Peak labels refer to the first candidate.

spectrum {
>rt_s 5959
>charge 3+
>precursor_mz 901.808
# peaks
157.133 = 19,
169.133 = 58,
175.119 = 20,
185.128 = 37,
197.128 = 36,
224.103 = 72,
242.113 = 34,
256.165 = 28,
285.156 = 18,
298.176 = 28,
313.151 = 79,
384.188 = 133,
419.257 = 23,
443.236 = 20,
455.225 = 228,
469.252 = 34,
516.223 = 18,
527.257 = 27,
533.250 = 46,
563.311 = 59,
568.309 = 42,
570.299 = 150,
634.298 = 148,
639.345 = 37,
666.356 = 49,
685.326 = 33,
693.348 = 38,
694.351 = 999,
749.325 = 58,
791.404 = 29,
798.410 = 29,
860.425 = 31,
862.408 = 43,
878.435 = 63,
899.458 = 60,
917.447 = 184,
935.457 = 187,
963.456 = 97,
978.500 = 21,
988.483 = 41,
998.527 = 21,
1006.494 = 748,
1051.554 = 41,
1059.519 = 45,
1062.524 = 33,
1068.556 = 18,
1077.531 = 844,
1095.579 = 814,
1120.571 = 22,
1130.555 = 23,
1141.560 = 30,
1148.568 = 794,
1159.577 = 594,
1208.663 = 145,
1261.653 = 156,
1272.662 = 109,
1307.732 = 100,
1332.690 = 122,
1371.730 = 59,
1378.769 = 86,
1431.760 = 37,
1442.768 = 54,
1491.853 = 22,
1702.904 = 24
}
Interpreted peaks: 175.12 -> y1, 533.25 -> y4, 634.30 -> y5, 749.33 -> y6, 862.41 -> y7, 963.46 -> y8, 1062.52 -> y9, 1159.58 -> y10, 1272.66 -> y11, 1371.73 -> y12, 1442.77 -> y13, 419.26 -> b1, 563.31 -> b3, 694.35 -> b4, 791.40 -> b5, 878.44 -> b6, 935.46 -> b7, 1006.49 -> b8, 1077.53 -> b9, 1148.57 -> b10, 1261.65 -> b11, 1332.69 -> b12, 1431.76 -> b13, 469.25 -> y4-CH4SO, 516.22 -> y4-NH3, 570.30 -> y5-CH4SO, 685.33 -> y6-CH4SO, 798.41 -> y7-CH4SO, 899.46 -> y8-CH4SO, 998.53 -> y9-CH4SO, 1095.58 -> y10-CH4SO, 1141.56 -> y10-H2O, 1208.66 -> y11-CH4SO, 1307.73 -> y12-CH4SO, 1378.77 -> y13-CH4SO, 1491.85 -> y14-CH4SO, 860.43 -> b6-H2O, 917.45 -> b7-H2O, 988.48 -> b8-H2O, 1059.52 -> b9-H2O, 1130.56 -> b10-H2O, 666.36 -> a4, 978.50 -> a8, 1120.57 -> a10, 157.13 -> internal AI-CO, 169.13 -> internal PV-CO, 185.13 -> internal AI, 197.13 -> internal PV, 224.10 -> internal PSG-H2O, 242.11 -> internal PSG, 256.17 -> internal AAI, 298.18 -> internal PVT, 313.15 -> internal PSGA, 384.19 -> internal PSGAA, 455.23 -> internal PSGAAA
Peptide call: [TMTpro]-NSGMPSGAAAIAVLPVTLDTPM[Oxidation]NR (99%)
Mods: a TMTpro tag on the N-terminus and oxidation on M22
Molecular formula: C109[13C]7H196N30[15N]2O37S2
Theoretical neutral mass: 2702.4056 Da
Share of listed intensity explained: 97%
Organism: Rattus norvegicus
Residues the ladder does not order: S2-G3, P21-N23

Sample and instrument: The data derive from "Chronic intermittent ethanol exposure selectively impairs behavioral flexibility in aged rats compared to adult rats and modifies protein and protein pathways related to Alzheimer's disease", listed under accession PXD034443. Sampled organism(s): Rattus norvegicus. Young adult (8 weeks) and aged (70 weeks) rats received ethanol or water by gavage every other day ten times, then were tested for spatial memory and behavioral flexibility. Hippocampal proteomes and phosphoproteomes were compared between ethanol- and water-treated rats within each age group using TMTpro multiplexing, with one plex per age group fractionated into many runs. Protein digestion was performed with trypsin. The measurements were made on Q Exactive HF.